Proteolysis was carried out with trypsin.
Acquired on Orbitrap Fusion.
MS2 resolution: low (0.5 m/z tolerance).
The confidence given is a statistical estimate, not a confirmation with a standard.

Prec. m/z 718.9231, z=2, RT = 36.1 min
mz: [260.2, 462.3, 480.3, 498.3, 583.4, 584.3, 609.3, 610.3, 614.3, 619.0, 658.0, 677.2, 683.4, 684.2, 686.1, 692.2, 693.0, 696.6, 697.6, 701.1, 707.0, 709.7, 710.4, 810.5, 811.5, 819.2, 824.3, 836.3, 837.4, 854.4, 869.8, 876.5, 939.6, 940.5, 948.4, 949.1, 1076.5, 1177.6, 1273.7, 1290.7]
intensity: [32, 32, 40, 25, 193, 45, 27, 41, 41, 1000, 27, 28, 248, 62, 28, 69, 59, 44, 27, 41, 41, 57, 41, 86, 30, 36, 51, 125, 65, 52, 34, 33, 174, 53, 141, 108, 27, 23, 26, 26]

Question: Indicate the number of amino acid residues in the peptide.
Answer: Residue count: 13.

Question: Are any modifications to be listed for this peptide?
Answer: No, none to report.

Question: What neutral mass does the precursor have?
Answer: 1435.832 Da = 2 × (m/z − 1.00728).

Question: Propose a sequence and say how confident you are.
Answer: EAPSLENIPLLLK
Probability correct: 99%

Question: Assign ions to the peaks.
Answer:
- 260.2: y2
- 583.4: y5
- 696.6: y6
- 810.5: y7
- 939.6: y8
- 619.0: y11++
- 498.3: b5
- 854.4: b8
- 1177.6: b11
- 480.3: b5-H2O
- 609.3: b6-H2O
- 836.3: b8-H2O
- 1273.7: b12-NH3
- 584.3: y5 M+1
- 811.5: y7 M+1
- 940.5: y8 M+1

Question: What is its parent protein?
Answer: UDP-glucose 6-dehydrogenase (B2M23_18690, A0AAC9W4R6), residues 329 to 341.

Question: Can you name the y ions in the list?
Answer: y2, y5, y6, y7, y8 and y11.

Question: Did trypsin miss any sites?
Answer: It has none.

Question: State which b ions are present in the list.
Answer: b5, b8 and b11.